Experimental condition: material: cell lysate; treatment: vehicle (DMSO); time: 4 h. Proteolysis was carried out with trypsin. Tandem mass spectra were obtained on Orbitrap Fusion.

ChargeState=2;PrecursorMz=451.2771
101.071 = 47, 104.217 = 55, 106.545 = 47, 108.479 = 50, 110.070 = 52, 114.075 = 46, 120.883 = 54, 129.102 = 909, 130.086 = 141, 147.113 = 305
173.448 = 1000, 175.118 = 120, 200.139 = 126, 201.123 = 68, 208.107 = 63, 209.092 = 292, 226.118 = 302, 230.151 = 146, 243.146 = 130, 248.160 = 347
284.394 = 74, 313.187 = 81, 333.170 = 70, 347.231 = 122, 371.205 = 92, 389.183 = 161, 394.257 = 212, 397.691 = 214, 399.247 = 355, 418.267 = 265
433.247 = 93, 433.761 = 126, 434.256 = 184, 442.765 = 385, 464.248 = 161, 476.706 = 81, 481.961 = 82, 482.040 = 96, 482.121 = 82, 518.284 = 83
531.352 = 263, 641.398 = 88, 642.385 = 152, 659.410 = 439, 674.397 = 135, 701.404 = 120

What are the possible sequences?
NKQIAVTK
Chance of being right: 0.99

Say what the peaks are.
101.071 -> imm(Q); 129.102 -> y1-18; 130.086 -> y1-17; 147.113 -> y1; 201.123 -> y4-17^2; 226.118 -> b2-17; 230.151 -> y2-18; 243.146 -> b2; 248.160 -> y2; 313.187 -> int. QIA; 347.231 -> y3; 371.205 -> b3; 394.257 -> y7^2; 418.267 -> y4; 442.765 -> precursor-17^2; 531.352 -> y5; 641.398 -> y6-18; 642.385 -> y6-17; 659.410 -> y6

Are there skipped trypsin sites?
1, located after K2.